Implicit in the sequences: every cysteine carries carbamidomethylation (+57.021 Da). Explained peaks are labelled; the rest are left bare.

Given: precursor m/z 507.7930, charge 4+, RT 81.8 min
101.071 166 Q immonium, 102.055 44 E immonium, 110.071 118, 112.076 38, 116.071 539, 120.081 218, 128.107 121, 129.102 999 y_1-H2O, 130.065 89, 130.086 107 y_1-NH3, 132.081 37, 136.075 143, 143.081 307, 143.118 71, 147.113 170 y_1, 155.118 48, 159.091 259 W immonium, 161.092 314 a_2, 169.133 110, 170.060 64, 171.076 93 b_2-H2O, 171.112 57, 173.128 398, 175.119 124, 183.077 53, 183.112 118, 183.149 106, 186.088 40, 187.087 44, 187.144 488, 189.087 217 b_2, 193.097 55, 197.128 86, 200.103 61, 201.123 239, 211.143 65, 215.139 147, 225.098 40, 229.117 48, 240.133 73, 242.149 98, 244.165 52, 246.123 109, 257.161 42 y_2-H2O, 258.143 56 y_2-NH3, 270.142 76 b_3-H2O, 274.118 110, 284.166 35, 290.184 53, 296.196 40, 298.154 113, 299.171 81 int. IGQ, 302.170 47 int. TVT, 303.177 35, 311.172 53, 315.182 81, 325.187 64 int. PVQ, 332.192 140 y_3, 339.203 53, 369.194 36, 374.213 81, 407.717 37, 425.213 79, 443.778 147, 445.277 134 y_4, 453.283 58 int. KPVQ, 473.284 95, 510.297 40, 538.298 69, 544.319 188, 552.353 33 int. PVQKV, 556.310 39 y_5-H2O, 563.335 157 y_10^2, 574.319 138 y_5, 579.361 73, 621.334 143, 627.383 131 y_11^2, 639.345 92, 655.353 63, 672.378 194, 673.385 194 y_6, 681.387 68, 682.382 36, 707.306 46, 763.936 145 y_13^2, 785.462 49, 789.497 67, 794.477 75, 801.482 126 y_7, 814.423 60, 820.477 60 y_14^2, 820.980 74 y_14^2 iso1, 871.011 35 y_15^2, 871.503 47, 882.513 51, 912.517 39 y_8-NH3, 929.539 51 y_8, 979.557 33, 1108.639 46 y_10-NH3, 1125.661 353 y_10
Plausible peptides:
1. STVTLSWKPVQKVEIGQK	99%
Monoisotopic mass: 2027.1415 Da; Mass error: +0.7 ppm; Explained intensity: 41%; Backbone bonds with an ion: 13 of 17; Protein: Apoptosis inhibitor 5 (API5, Q9BZZ5); Position in protein: 437-454; Order not shown by the fragments: S1-T2, S6-W7, P9-V10, G16-Q17

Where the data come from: Material from Homo sapiens was analysed. Conditions of this sample: material: peripheral blood mononuclear cells; treatment: untreated control; extract: nuclear proteins; method: Q Exactive LC-MS/MS. Proteins were digested with trypsin. Dissociation method: HCD.